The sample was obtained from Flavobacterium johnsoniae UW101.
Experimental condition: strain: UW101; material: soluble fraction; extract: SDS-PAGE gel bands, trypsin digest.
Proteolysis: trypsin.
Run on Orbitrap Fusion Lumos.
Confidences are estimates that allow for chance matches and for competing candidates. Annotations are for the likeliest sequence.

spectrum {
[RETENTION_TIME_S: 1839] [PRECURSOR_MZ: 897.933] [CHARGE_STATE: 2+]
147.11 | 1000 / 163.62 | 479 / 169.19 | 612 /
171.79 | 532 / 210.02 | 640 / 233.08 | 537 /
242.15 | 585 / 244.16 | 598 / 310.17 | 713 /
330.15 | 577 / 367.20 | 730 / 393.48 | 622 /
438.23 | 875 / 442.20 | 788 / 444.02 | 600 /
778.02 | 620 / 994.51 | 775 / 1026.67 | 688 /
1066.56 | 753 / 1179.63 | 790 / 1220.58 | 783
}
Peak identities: 147.11 [y1] | 310.17 [y2] | 367.20 [y3] | 438.23 [y4] | 994.51 [y9]
Top candidate: GSTSHM(+15.99)LASVLQEAGYK (confidence 0.90)
Theoretical neutral mass: 1793.8618 Da; Explained intensity: 29%; From protein: Dihydrofolate synthase/folylpolyglutamate synthase (Fjoh_0461, A5FMS8)